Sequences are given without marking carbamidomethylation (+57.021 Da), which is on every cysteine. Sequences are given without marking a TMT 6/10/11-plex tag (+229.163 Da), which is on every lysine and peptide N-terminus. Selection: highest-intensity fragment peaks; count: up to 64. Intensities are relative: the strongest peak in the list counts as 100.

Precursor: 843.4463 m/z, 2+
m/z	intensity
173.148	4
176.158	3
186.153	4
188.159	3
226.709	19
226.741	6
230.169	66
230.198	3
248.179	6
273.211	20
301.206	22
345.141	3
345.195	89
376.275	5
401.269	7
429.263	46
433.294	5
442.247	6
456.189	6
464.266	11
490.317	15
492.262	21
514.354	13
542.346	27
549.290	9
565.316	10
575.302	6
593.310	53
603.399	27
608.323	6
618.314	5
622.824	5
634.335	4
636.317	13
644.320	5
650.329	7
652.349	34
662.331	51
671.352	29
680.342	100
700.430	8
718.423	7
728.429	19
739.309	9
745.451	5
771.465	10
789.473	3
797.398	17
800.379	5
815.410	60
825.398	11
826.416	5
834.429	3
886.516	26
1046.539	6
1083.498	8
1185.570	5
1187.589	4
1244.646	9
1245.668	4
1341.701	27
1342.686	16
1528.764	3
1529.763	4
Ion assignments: 376.275 [y1 +K], 433.294 [y2 +G], 490.317 [y3 +G], 603.399 [y4 +L], 718.423 [y5 +D], 789.473 [y6 +A], 886.516 [y7 +P], 1046.539 [y8 +C], 1244.646 [y10 +PT], 622.824 [y10++], 1341.701 [y11 +P], 671.352 [y11++], 345.195 [b1 +D], 442.247 [b2 +P], 800.379 [b5 +PTC], 1083.498 [b8 +PAD], 834.429 [parent-H2O++], 456.189 [internal-PPTC], 230.169 [whole tag], 1245.668 [y10 M+1], 1342.686 [y11 M+1]
Shortlist:
1. DPPTCPADLGGK 0.99
Molecular formula: C67[13C]8H122N16[15N]2O23S; Calculated mass: 1684.8860 Da; Precursor error: -4.7 ppm; Share of listed intensity explained: 35%; Termini: one end was not made by the enzyme; Residues the ladder does not order: P3-T4

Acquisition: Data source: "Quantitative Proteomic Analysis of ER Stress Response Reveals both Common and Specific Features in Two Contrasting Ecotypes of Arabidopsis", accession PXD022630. Sample species: Arabidopsis thaliana. The enzyme used for digestion was trypsin. Acquisition details: instrument Q Exactive, fragmentation HCD.